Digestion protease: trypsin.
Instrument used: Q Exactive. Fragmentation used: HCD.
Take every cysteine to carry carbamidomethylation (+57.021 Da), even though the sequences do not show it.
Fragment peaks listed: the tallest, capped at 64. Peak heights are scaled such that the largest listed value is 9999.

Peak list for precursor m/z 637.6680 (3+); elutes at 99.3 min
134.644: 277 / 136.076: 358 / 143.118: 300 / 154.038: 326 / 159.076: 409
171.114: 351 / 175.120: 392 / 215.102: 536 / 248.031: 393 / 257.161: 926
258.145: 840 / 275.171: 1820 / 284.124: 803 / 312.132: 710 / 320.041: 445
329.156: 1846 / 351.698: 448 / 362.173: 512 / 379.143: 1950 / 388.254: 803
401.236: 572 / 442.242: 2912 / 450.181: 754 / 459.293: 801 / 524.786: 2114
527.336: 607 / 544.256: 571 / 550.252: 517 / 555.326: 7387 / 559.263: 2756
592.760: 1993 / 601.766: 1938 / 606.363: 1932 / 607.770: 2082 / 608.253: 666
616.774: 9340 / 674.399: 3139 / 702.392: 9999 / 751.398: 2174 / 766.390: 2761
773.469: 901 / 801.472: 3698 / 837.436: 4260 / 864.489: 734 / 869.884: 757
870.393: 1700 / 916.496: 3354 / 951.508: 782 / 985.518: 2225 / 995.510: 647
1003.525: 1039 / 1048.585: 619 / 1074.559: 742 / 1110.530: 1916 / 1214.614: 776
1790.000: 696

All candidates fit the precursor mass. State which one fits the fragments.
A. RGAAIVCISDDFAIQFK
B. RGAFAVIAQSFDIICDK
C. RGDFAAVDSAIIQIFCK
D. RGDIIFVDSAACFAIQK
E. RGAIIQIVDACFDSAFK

Candidate D.

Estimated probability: 0.99
Matched peaks: 275.171 -> y2 +QK, 388.254 -> y3 +I, 459.293 -> y4 +A, 606.363 -> y5 +F, 766.390 -> y6 +C, 837.436 -> y7 +A, 995.510 -> y9 +SA, 1110.530 -> y10 +D, 329.156 -> b3 +RGD, 442.242 -> b4 +I, 555.326 -> b5 +I, 702.392 -> b6 +F, 351.698 -> b6++, 801.472 -> b7 +V, 401.236 -> b7++, 916.496 -> b8 +D, 1003.525 -> b9 +S, 1074.559 -> b10 +A, 257.161 -> y2-H2O, 258.145 -> y2-NH3, 312.132 -> b3-NH3, 985.518 -> b9-H2O, 674.399 -> a6, 773.469 -> a7, 159.076 -> int(SA), 215.102 -> int(VD), 362.173 -> int(FVD), 379.143 -> int(ACF), 450.181 -> int(AACF)